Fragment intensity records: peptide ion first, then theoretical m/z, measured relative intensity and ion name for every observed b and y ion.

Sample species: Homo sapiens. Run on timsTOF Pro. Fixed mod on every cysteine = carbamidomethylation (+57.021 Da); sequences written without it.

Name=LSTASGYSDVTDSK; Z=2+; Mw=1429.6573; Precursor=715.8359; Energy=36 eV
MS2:
450.219   100 (y4) / 549.288   45 (y5)
664.315   37 (y6) / 751.347   60 (y7)
767.357   41 (b8) / 914.410   53 (y8)
971.432   36 (y9) / 1058.464   51 (y10)
1129.501   55 (y11) / 1230.548   36 (y12)
1317.580   36 (y13)
//

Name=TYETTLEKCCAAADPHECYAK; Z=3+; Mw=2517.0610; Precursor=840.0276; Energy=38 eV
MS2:
265.118   32 (b2) / 381.213   29 (y3)
394.161   29 (b3) / 452.703   70 (y7^2+)
495.209   56 (b4) / 510.216   88 (y8^2+)
541.244   67 (y4) / 545.735   43 (y9^2+)
563.758   100 (b9^2+) / 596.256   51 (b5)
616.772   74 (y11^2+) / 670.286   72 (y5)
696.787   69 (y12^2+) / 709.340   43 (b6)
807.345   49 (y6) / 807.842   47 (b14^2+)
838.383   18 (b7) / 840.850   35 (y14^2+)
904.398   76 (y7) / 905.371   58 (y15^2+)
966.478   61 (b8) / 1012.437   36 (y17^2+)
1019.425   64 (y8) / 1062.961   34 (y18^2+)
1090.462   35 (y9) / 1126.509   33 (b9)
1127.482   42 (y19^2+) / 1161.499   37 (y10)
1232.536   44 (y11) / 1286.539   29 (b10)
1552.598   37 (y13)
//

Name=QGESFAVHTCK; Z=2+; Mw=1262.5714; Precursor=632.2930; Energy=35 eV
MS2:
408.191   46 (y3) / 545.250   41 (y4)
644.318   100 (y5) / 715.356   96 (y6)
862.424   48 (y7) / 949.456   31 (y8)
1078.499   41 (y9) / 1135.520   6 (y10)
//

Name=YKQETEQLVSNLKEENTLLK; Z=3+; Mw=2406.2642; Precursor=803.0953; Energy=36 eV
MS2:
420.224   100 (b3) / 474.329   72 (y4)
549.267   82 (b4) / 588.372   51 (y5)
644.859   66 (y11^2+) / 717.414   32 (y6)
779.357   87 (b6) / 846.457   41 (y7)
879.486   61 (y15^2+) / 974.552   51 (y8)
994.531   89 (y17^2+) / 1020.500   70 (b8)
1058.560   70 (y18^2+) / 1074.545   52 (b18^2+)
1119.568   58 (b9) / 1122.608   87 (y19^2+)
//

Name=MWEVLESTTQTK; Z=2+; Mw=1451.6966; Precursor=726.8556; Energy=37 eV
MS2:
318.127   52 (b2) / 447.170   82 (b3)
546.238   47 (b4) / 578.314   46 (y5)
665.346   46 (y6) / 788.365   32 (b6)
794.389   86 (y7) / 907.473   100 (y8)
1006.542   18 (y9) / 1135.584   62 (y10)
//